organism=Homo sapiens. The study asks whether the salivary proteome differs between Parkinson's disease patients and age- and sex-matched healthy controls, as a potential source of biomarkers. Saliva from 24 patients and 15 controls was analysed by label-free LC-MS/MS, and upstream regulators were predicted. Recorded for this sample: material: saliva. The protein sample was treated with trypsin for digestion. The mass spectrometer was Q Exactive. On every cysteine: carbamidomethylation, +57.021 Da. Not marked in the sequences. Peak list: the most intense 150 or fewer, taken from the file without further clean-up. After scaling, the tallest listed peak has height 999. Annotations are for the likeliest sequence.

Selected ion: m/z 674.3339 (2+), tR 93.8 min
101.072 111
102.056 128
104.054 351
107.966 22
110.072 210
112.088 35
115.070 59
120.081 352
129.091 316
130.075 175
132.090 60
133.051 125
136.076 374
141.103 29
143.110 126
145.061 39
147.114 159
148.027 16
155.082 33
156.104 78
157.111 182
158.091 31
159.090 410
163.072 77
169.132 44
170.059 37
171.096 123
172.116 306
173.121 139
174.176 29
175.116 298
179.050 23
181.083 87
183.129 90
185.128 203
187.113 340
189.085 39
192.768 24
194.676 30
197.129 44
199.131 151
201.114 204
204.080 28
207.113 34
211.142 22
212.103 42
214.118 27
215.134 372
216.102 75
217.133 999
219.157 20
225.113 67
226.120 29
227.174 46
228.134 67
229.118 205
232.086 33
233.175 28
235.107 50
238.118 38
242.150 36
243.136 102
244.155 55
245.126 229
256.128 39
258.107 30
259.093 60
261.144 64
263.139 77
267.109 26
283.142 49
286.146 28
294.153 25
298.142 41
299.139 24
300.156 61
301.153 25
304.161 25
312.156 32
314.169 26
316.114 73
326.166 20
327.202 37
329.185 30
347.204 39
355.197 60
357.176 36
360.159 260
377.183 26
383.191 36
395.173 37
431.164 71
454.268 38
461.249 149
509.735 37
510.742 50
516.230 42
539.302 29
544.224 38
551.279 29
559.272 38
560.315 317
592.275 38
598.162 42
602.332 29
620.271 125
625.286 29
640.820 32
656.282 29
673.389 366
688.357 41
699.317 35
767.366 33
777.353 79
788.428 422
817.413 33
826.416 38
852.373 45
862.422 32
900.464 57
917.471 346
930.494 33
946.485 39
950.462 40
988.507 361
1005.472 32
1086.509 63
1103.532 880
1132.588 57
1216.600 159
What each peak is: 1103.532 [y10] | 788.428 [y7] | 988.507 [y9] | 104.054 [immonium M] | 917.471 [y8] | 560.315 [y5] | 360.159 [b3] | 157.111 [y1-H2O] | 461.249 [y4] | 102.056 [immonium E] | 316.114 [internal-DAE] | 1086.509 [y10-NH3] | 300.156 [internal-LDA] | 347.204 [y3] | 327.202 [internal-IVN] | 112.088 [immonium R-NH3] | 158.091 [y1-NH3]
Hits:
#1 MLDAEDIVNTAR: 0.99
Mass error: +2.4 ppm
Bonds covered: 7 of 11
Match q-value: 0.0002
Protein match: Alpha-actinin-4 (ACTN4, O43707)
Species: Homo sapiens
Precursor neutral mass: 1346.653 Da